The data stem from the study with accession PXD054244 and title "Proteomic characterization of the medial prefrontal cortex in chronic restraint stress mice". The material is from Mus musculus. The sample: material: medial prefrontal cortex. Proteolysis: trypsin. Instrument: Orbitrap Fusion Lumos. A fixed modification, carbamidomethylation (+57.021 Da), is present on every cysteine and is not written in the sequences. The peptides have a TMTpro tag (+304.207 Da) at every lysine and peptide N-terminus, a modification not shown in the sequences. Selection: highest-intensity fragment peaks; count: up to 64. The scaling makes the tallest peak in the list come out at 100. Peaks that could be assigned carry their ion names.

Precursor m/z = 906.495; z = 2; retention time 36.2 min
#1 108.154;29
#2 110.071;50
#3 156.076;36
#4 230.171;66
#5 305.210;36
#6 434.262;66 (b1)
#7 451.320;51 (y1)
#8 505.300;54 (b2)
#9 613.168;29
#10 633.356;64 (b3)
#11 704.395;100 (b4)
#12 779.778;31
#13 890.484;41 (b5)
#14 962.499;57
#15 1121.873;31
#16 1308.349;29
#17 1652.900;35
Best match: EAQAWAEAEAK, firm
PTMs: only the fixed ones
Chemical formula: C68[13C]14H128N16[15N]4O25
Cleavages seen: 6 of 10
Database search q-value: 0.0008
From protein: LIM domain only 7 (Lmo7, A0AAQ4VMW3)
Organism: Mus musculus